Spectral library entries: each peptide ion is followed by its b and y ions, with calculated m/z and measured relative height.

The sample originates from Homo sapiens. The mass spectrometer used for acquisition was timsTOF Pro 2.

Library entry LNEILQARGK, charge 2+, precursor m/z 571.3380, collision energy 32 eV
228.134 681 b2
357.177 870 b3
431.272 166 y4
470.261 529 b4
559.331 200 y5
583.345 403 b5
672.415 999 y6
711.404 363 b6
785.499 363 y7
914.542 633 y8
1028.585 163 y9

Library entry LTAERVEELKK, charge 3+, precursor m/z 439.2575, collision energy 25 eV
388.292 516 y3
515.798 411 y8 2+
517.334 270 y4
551.317 999 y9 2+
601.841 689 y10 2+
799.431 370 b7
928.473 387 b8
1041.557 242 b9

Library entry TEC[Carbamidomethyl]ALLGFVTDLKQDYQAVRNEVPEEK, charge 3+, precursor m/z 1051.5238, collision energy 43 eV
462.165 281 b4
502.251 442 y4
575.249 689 b5
688.333 241 b6
852.913 419 y14 2+
892.423 500 b8
991.492 482 b9
1000.506 620 y8
1027.499 792 b18 2+
1031.016 936 y17 2+
1081.540 459 y18 2+
1092.539 683 b10
1099.574 999 y9
1131.074 310 y19 2+
1233.119 321 y21 2+
1289.661 603 y22 2+
1298.670 184 y11
1320.650 316 b12
1346.203 454 y23 2+
1381.722 316 y24 2+

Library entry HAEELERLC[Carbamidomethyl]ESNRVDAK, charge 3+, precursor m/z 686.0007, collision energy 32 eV
433.212 798 b7 2+
467.188 261 b4
674.344 614 y11 2+
789.421 402 y7
795.407 320 y13 2+
919.926 999 b15 2+
924.449 543 y15 2+
959.968 787 y16 2+

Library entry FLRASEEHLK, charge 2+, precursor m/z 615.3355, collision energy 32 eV
260.197 546 y2
397.256 484 y3
417.261 319 b3
526.298 525 y4
575.330 613 b5
704.373 536 b6
833.415 103 b7
970.474 999 b8
1083.558 355 b9

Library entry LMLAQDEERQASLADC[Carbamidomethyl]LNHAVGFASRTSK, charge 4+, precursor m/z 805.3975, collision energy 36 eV
245.132 999 b2
358.216 484 b3
491.294 626 y4
543.766 999 b9 2+
578.326 777 y5
643.314 565 b11 2+
672.339 616 b6
686.830 706 b12 2+
743.372 757 b13 2+
774.391 848 y14 2+
801.381 706 b7
831.904 787 y15 2+
853.453 747 y8
923.965 605 y17 2+
930.424 686 b8
952.521 101 y9
967.481 928 y18 2+
1003.000 858 y19 2+

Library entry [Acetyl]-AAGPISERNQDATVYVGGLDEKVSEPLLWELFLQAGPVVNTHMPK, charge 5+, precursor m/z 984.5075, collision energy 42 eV
452.250 370 b5
511.776 659 y9 2+
539.282 473 b6
540.287 589 y10 2+
575.805 525 y11 2+
613.313 549 y5
639.835 647 y12 2+
668.325 739 b7
677.323 445 b13 2+
727.356 751 y6
769.911 191 y14 2+
826.424 404 y7
890.974 404 y16 2+
925.492 566 y8
984.014 549 y17 2+
1022.545 52 y9
1079.567 266 y10
1150.604 375 y11
1181.555 999 b11
1207.103 421 b23 2+
1252.592 572 b12
1253.662 722 y22 2+
1353.639 64 b13
1367.243 150 y24 2+
1431.765 52 y25 2+
1452.708 127 b14
1538.815 254 y14

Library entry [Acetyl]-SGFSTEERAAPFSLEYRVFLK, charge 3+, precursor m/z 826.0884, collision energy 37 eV
260.197 500 y2
334.140 529 b3
407.265 181 y3
413.253 400 y6 2+
421.172 840 b4
468.707 418 b8 2+
477.774 385 y7 2+
504.225 507 b9 2+
506.334 477 y4
534.316 329 y8 2+
539.744 966 b10 2+
577.832 229 y9 2+
588.270 351 b11 2+
661.804 370 b12 2+
662.435 274 y5
699.893 773 y11 2+
705.320 492 b13 2+
735.411 455 y12 2+
761.862 274 b14 2+
770.930 226 y13 2+
780.305 311 b7
825.498 474 y6
826.384 721 b15 2+
848.980 285 y14 2+
913.502 477 y15 2+
936.406 307 b8
954.541 514 y7
978.023 503 y16 2+
985.966 155 b17 2+
1007.443 474 b9
1028.547 999 y17 2+
1035.500 466 b18 2+
1067.625 474 y8
1072.063 796 y18 2+
1078.480 548 b10
1109.034 899 b19 2+
1145.597 259 y19 2+
1154.657 326 y9
1165.576 877 b20 2+
1174.108 485 y20 2+
1301.725 185 y10
1322.601 240 b12
1398.778 207 y11
1409.633 233 b13
1522.717 174 b14
1651.760 159 b15

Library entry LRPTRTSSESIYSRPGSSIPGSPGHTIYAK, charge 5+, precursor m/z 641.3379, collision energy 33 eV
366.706 832 y6 2+
395.216 425 y7 2+
443.743 766 y8 2+
487.259 676 y9 2+
494.297 742 y4
514.778 957 b9 2+
558.294 419 b10 2+
564.296 999 y11 2+
595.345 431 y5
732.404 532 y6
789.425 497 y7
886.478 455 y8
973.510 425 y9
988.005 431 y19 2+
1028.548 383 b9
1030.532 413 y10
1127.584 299 y11